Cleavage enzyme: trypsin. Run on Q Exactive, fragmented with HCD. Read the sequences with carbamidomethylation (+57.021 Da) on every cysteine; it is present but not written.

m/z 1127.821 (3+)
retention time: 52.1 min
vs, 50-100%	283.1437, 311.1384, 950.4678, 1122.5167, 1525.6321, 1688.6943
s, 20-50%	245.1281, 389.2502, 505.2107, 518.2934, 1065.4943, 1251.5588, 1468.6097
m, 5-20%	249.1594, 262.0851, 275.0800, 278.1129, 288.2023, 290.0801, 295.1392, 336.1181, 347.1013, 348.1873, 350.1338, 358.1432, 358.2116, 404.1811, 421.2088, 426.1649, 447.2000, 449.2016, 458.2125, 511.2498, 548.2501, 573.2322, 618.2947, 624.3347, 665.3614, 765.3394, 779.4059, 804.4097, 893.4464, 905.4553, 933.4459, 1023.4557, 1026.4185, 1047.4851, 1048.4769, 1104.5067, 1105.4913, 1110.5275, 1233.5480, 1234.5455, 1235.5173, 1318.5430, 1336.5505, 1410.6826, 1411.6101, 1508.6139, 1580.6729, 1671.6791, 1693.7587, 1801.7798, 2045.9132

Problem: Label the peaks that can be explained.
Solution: 288.2023 = y2+, 389.2502 = y3+, 518.2934 = y4+, 665.3614 = y5+, 779.4059 = y6+, 893.4464 = y7+, 950.4678 = y8+, 1065.4943 = y9+, 1122.5167 = y10+, 1251.5588 = y11+, 1468.6097 = y13+, 1525.6321 = y14+, 1688.6943 = y15+, 1801.7798 = y16+, 2045.9132 = y18+, 1023.4557 = y18++, 311.1384 = b2+, 573.2322 = b4+, 1336.5505 = b11+, 1580.6729 = b13+, 1693.7587 = b14+, 933.4459 = y8-NH3+, 1047.4851 = y9-H2O+, 1048.4769 = y9-NH3+, 1104.5067 = y10-H2O+, 1105.4913 = y10-NH3+, 1233.5480 = y11-H2O+, 1508.6139 = y14-NH3+, 1671.6791 = y15-NH3+, 1318.5430 = b11-H2O+, 283.1437 = a2+, 245.1281 = int(PF), 262.0851 = int(CT), 275.0800 = int(GGC), 278.1129 = int(YGG), 290.0801 = int(CE), 347.1013 = int(GCE), 350.1338 = int(FDS), 358.2116 = int(PFI), 426.1649 = int(YFD), 447.2000 = int(TGKC), 1234.5455 = y11-H2O+ 13C

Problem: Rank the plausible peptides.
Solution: {"FYFDSETGKCTPFIYGGCEGN(deam)GNNFETLR": 0.99}

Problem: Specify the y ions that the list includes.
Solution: y2, y3, y4, y5, y6, y7, y8, y9, y10, y11, y13, y14, y15, y16 and y18.

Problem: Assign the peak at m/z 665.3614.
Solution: m/z 665.3614 is identified as y5+, representing the last 5 residues (FETLR), charge 1+.

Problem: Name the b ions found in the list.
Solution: b2, b4, b11, b13 and b14.